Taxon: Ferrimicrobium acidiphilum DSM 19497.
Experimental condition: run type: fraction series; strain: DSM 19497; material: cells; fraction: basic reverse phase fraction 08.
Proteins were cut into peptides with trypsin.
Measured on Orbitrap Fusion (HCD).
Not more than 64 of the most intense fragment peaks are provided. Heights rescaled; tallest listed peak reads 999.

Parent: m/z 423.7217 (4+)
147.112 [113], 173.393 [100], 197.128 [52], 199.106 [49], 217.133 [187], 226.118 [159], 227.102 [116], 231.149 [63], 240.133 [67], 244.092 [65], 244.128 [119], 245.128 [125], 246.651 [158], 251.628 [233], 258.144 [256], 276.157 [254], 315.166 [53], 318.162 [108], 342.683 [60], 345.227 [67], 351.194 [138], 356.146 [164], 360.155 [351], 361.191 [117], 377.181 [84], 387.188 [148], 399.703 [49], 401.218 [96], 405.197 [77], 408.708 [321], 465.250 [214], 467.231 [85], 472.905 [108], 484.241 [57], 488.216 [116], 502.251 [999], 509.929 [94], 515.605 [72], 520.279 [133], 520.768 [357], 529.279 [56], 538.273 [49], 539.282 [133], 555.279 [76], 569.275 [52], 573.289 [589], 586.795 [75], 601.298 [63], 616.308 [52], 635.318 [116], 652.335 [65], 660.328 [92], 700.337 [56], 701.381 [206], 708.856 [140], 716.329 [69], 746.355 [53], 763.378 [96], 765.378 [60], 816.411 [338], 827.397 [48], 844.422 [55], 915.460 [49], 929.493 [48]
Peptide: FKPFDQIDKAPEEK (prob. 0.99)
PTMs: none | Formula: C78H118N18O24 | Backbone bonds with an ion: 12 of 13 | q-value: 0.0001 | Taxon: Ferrimicrobium acidiphilum | Measured neutral mass: 1690.858 Da
Labelled peaks:
| m/z | ion |
|---|---|
| 147.11 | y1 |
| 199.11 | PE-28 internal |
| 217.13 | PF-28 internal |
| 227.10 | PE internal |
| 244.09 | DQ internal |
| 244.13 | DK internal |
| 245.13 | PF internal |
| 251.63 | y4(2+) |
| 258.14 | y2-18 |
| 276.16 | y2 |
| 315.17 | DKA internal |
| 318.16 | b5(2+) |
| 342.68 | y6-17(2+) |
| 345.23 | a3 |
| 351.19 | y6(2+) |
| 356.15 | PEE internal |
| 360.16 | PFD internal |
| 387.19 | y3-18 |
| 399.70 | y7-18(2+) |
| 405.20 | y3 |
| 408.71 | y7(2+) |
| 465.25 | y8(2+) |
| 472.91 | b12(3+) |
| 484.24 | y4-18 |
| 488.22 | PFDQ internal |
| 502.25 | y4 |
| 515.61 | y13(3+) |
| 520.28 | y9-18(2+) |
| 520.77 | y9-17(2+) |
| 529.28 | y9(2+) |
| 555.28 | y5-18 |
| 573.29 | y5 |
| 586.80 | y10(2+) |
| 601.30 | PFDQI internal |
| 635.32 | b5 |
| 660.33 | y11(2+) |
| 701.38 | y6 |
| 708.86 | b12(2+) |
| 716.33 | PFDQID internal |
| 746.36 | b6-17 |
| 763.38 | b6 |
| 816.41 | y7 |
| 929.49 | y8 |